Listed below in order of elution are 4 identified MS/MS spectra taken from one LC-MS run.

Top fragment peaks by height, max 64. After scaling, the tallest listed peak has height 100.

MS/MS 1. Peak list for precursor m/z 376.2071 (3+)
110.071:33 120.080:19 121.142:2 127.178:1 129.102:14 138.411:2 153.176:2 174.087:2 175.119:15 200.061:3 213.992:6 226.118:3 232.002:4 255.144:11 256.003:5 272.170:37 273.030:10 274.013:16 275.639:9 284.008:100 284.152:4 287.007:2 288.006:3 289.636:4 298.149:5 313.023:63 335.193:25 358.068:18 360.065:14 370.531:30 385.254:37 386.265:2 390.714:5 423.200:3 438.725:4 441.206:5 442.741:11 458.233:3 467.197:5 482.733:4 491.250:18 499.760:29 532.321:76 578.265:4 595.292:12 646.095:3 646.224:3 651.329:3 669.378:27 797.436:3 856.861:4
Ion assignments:
175.12 y1
272.17 y2
385.25 y3
532.32 y4
669.38 y5
335.19 y5++
797.44 y6
442.74 y7++
499.76 y8++
458.23 b4
595.29 b5
298.15 b5++
255.14 y2-NH3
491.25 y8-NH3++
226.12 b2-NH3
441.21 b4-NH3
578.27 b5-NH3
289.64 b5-NH3++
370.53 parent-NH3+++
467.20 int. NSQH
110.07 Imm-H
120.08 Imm-F
Sequence: KNSQHFLPR [firm, 99%]
PTMs: none | Chemical formula: C50H79N17O13 | Theoretical neutral mass: 1125.6043 Da | Bonds covered: 8 of 8 | Species: Homo sapiens

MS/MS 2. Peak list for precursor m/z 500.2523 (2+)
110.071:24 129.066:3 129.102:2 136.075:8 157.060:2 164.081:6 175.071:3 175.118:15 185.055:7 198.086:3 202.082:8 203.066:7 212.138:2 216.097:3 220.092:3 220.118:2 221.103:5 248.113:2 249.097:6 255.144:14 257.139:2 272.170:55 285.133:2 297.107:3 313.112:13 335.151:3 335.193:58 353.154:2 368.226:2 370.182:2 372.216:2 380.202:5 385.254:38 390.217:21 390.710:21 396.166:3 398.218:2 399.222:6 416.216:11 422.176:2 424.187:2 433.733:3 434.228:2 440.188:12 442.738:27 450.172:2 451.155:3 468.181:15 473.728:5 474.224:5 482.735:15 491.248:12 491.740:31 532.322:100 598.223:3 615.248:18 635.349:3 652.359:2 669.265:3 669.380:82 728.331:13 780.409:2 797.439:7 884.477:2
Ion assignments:
175.12 y1
272.17 y2
385.25 y3
532.32 y4
669.38 y5
335.19 y5++
797.44 y6
399.22 y6++
884.48 y7
442.74 y7++
203.07 b2
468.18 b4
615.25 b5
728.33 b6
255.14 y2-NH3
368.23 y3-NH3
652.36 y5-NH3
780.41 y6-NH3
390.71 y6-NH3++
433.73 y7-H2O++
434.23 y7-NH3++
185.06 b2-H2O
313.11 b3-H2O
450.17 b4-H2O
451.16 b4-NH3
598.22 b5-NH3
175.07 a2
440.19 a4
491.25 parent-H2O++
491.74 parent-NH3++
198.09 int. SQ-H2O
216.10 int. SQ
257.14 int. HF-CO
285.13 int. HF
353.15 int. SQH
398.22 int. HFL
110.07 Imm-H
Sequence: N[+0.9840]SQHFLPR [firm, 99%]
PTMs: deamidation on N1 | Chemical formula: C44H66N14O13 | Theoretical neutral mass: 998.4934 Da | Bonds covered: 7 of 7 | Species: Homo sapiens

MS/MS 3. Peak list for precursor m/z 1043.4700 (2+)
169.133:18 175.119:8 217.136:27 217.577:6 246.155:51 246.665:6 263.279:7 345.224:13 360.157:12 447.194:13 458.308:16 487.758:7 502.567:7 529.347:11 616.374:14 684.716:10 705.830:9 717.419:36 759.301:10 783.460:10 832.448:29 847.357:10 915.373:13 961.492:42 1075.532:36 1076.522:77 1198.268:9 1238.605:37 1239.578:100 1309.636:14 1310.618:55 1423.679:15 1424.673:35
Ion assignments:
175.12 y1
246.16 y2
345.22 y3
458.31 y4
529.35 y5
616.37 y6
717.42 y7
832.45 y8
961.49 y9
1076.52 y10
1239.58 y11
1310.62 y12
1424.67 y13
360.16 b3
447.19 b4
847.36 b8
759.30 b7-NH3
217.14 a2
Sequence: IMDSSQNAYN[+0.9840]EDTSALVAR [good, 95%]
PTMs: deamidation on N10 | Chemical formula: C85H136N24O35S | Theoretical neutral mass: 2084.9321 Da | Bonds covered: 15 of 18 | Species: Homo sapiens

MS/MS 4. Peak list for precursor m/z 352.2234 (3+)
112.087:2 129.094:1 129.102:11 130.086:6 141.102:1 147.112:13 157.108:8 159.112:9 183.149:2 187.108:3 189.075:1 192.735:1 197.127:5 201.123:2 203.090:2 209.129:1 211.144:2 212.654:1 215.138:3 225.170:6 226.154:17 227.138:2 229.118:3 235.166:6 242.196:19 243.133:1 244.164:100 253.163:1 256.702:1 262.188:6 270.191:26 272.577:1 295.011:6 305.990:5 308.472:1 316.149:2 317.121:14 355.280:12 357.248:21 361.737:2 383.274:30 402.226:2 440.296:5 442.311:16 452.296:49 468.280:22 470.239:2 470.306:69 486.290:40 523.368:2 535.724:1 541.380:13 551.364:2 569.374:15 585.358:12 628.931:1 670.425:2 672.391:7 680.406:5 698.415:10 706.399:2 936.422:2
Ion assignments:
147.11 y1
244.16 y2
357.25 y3
486.29 y4
585.36 y5
672.39 y6
270.19 b2
383.27 b3
470.31 b4
569.37 b5
698.42 b6
129.10 y1-H2O
130.09 y1-NH3
226.15 y2-H2O
227.14 y2-NH3
468.28 y4-H2O
253.16 b2-NH3
452.30 b4-H2O
551.36 b5-H2O
680.41 b6-H2O
242.20 a2
355.28 a3
442.31 a4
541.38 a5
670.43 a6
159.11 int. SV-CO
183.15 int. LP-CO
187.11 int. SV
201.12 int. LS
211.14 int. LP
215.14 int. EL-CO
229.12 int. VE
243.13 int. EL
316.15 int. SVE
112.09 Imm-R-NH3
Sequence: RILSVELPK [firm, 99%]
PTMs: none | Chemical formula: C48H87N13O13 | Theoretical neutral mass: 1053.6546 Da | Bonds covered: 7 of 8 | Species: Homo sapiens

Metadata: Derived from Homo sapiens. The enzyme used for digestion was trypsin. The spectra were recorded with HCD fragmentation.